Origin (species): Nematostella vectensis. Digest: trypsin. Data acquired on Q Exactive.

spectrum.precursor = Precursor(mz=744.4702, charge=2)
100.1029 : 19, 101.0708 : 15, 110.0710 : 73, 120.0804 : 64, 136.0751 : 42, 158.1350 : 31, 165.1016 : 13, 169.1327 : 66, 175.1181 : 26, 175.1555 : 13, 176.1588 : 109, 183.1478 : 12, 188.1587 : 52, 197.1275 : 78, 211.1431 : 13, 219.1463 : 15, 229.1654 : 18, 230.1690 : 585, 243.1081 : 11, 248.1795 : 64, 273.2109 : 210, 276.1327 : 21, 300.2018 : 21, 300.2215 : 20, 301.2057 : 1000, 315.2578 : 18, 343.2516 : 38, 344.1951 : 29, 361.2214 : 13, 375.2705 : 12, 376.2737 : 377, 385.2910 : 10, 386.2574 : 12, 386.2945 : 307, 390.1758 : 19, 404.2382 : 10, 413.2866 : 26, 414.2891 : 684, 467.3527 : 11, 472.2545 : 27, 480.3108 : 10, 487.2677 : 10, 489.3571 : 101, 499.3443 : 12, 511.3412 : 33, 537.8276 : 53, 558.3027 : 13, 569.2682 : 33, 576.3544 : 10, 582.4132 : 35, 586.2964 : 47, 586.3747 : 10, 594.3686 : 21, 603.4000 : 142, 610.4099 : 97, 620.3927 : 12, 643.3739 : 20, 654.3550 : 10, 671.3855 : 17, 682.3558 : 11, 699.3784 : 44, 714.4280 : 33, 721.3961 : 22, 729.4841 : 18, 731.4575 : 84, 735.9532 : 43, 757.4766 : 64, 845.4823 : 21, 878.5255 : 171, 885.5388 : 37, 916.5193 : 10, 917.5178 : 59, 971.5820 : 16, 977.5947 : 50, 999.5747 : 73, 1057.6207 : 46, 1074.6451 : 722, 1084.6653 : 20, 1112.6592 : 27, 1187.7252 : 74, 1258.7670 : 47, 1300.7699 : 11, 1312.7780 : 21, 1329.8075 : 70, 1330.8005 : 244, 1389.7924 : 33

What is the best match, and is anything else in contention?
(+229.16)-AIPVFQNIK(+229.16) [99%]

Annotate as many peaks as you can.
101.0708: imm Q
120.0804: imm F
169.1327: int PV-CO
183.1478: int IP-CO
197.1275: int PV
211.1431: int IP
230.1690: whole tag
243.1081: int QN
273.2109: a1
276.1327: int FQ
301.2057: b1
344.1951: int PVF
376.2737: y1
386.2945: a2
390.1758: int FQN
414.2891: b2
472.2545: int PVFQ
489.3571: y2
511.3412: b3
537.8276: y7++
582.4132: a4
586.2964: int PVFQN
586.3747: y3-NH3
594.3686: y8++
603.4000: y3
610.4099: b4
699.3784: int PVFQNI
714.4280: y4-NH3
729.4841: a5
731.4575: y4
735.9532: parent-NH3++
757.4766: b5
878.5255: y5
885.5388: b6
971.5820: a7
977.5947: y6
999.5747: b7
1057.6207: y7-NH3
1074.6451: y7
1084.6653: a8
1112.6592: b8
1187.7252: y8